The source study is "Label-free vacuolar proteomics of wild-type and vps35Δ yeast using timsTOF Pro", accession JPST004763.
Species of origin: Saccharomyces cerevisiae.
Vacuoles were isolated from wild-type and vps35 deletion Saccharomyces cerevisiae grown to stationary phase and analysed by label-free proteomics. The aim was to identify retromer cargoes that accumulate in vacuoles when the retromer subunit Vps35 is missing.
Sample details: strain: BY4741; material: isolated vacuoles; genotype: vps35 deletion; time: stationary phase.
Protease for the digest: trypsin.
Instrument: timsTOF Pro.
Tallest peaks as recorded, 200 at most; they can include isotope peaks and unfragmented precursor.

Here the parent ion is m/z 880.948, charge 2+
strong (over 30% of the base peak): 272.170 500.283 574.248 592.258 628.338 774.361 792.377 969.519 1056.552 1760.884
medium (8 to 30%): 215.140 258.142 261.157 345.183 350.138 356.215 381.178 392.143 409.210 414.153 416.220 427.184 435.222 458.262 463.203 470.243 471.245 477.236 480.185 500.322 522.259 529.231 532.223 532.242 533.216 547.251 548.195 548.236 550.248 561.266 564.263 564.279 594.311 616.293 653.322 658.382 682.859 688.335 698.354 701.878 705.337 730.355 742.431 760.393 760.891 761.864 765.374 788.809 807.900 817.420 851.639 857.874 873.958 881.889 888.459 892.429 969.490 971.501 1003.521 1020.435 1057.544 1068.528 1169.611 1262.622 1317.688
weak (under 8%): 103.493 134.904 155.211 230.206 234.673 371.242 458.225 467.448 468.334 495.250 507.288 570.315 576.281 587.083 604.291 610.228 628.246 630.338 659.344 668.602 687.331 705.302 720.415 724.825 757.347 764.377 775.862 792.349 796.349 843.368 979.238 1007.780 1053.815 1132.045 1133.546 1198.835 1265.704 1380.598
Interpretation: EISDFLSPMLQLDPR
Est. probability: 0.90
Bond coverage: 6 of 14; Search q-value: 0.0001; Source protein: Serine/threonine-protein kinase SKY1 (SKY1, Q03656); Residues: 678-692; Observed mass: 1759.881 Da; Stretches of unproven order: E1-F5, P8-L10, L12-D13, P14-R15
Explained peaks: 215.140 is a2+, 272.170 is y2+, 427.184 is b4-H2O+, 470.243 is PMLQ internal, 500.283 is y4+, 564.263 is a5+, 574.248 is b5-H2O+, 592.258 is b5+, 628.338 is y5+, 687.331 is b6-H2O+, 698.354 is PMLQLD internal, 705.337 is b6+, 764.377 is a7+, 774.361 is b7-H2O+, 792.377 is b7+, 807.900 is y14-NH3++, 969.519 is y8+, 1056.552 is y9+, 1133.546 is b10+, 1169.611 is y10+, 1760.884 is prec+